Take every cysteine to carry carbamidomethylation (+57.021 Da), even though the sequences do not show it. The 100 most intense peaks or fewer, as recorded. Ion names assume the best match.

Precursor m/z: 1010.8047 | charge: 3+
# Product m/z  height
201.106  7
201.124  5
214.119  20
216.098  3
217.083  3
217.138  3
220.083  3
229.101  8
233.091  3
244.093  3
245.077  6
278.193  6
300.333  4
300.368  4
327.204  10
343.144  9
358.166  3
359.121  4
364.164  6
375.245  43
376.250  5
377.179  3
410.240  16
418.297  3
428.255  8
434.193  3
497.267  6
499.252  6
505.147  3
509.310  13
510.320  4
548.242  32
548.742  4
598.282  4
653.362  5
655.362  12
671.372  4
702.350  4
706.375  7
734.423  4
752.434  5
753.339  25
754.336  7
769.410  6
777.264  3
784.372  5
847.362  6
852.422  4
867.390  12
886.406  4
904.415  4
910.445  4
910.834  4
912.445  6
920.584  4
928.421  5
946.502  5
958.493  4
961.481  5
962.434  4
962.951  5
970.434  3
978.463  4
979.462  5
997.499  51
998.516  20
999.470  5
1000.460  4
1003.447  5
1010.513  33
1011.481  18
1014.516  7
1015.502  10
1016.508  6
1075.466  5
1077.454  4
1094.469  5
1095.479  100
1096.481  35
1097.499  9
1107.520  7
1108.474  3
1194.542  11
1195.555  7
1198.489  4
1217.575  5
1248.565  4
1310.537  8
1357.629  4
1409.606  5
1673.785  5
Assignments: 278.19 y2 +PR[Label:13C(6)] | 375.25 y3 +P | 753.34 y6 +PNS[Phospho] | 377.18 y6++ | 867.39 y7 +N | 434.19 y7++ | 1095.48 y9 +PM | 548.24 y9++ | 1194.54 y10 +V | 1357.63 y11 +Y | 214.12 b2 +NV | 327.20 b3 +L | 428.26 b4 +T | 671.37 b7 +VGS | 1673.79 b16 | 655.36 y6-H3PO4 | 769.41 y7-H3PO4 | 997.50 y9-H3PO4 | 1077.45 y9-H2O | 499.25 y9-H3PO4++ | 970.43 y16-H2O++ | 410.24 b4-H2O | 509.31 b5-H2O | 653.36 b7-H2O | 752.43 b8-H2O | 201.11 internal PM-CO | 201.12 internal TV | 216.10 internal EN-CO | 217.08 internal SE | 229.10 internal PM | 244.09 internal EN | 245.08 internal DE | 343.14 internal PMN | 359.12 internal DEN | 376.25 y3 isotope | 548.74 y9++ isotope | 754.34 y6 isotope | 1096.48 y9 isotope | 1195.56 y10 isotope
Likeliest peptide: NVLTVGSVSSEELDENYVPMNPNS[Phospho]PPR[Label:13C(6)] (highly likely)
Mods: phosphorylation on S24 and a heavy SILAC label on R27
Theoretical neutral mass: 3029.3785 Da
Explained intensity: 63%
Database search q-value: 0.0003
Protein match: GRB2-associated-binding protein 1 (GAB1, Q13480)
Residues: 431-457
Organism: Homo sapiens
Precursor neutral mass: 3029.392 Da
Stretches of unproven order: N1-V2, V5-S7, V8-N16, P19-M20, P22-S24, P26-R27

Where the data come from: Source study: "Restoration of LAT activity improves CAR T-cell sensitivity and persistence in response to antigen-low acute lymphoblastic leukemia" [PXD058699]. The biological source of the sample is Homo sapiens. Conditions of this sample: strain: Jurkat (CD22BBz CAR clone) co-incubated with NALM6; material: cells; time: 15 min co-incubation; extract: phosphopeptides (TiO2 and Fe-NTA enrichment); fraction: high pH fraction 11. The peptides result from digestion with trypsin. Run on Q Exactive HF-X, fragmented with HCD.